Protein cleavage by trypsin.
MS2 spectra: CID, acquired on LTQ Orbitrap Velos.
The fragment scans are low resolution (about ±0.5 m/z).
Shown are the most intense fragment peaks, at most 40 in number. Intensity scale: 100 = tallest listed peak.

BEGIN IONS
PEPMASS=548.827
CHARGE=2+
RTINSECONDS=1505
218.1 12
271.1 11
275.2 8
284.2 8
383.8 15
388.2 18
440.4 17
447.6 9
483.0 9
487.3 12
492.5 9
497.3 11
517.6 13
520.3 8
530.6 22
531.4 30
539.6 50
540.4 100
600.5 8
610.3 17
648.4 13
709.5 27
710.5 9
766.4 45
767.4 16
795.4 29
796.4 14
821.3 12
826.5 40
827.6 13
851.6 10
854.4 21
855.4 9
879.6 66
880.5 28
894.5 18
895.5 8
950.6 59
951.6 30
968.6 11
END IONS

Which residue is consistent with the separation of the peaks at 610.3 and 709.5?
With a residue mass of 99.1, valine (V) matches the gap of 99.2.

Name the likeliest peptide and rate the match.
  NRPEIVGLAK (confidence 99%)

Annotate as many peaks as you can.
y2 (218.1) | b2 (271.1) | b7++ (383.8) | y4 (388.2) | b8++ (440.4) | y5 (487.3) | b4 (497.3) | precursor-H2O++ (539.6) | y6 (600.5) | b5 (610.3) | b6 (709.5) | b6 M+1 (710.5) | b7 (766.4) | b7 M+1 (767.4) | y8 (826.5) | y8 M+1 (827.6) | b8 (879.6) | b8 M+1 (880.5) | b9 (950.6) | b9 M+1 (951.6)

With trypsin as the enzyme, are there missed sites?
It has none.

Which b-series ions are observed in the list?
b2, b4, b5, b6, b7, b8 and b9.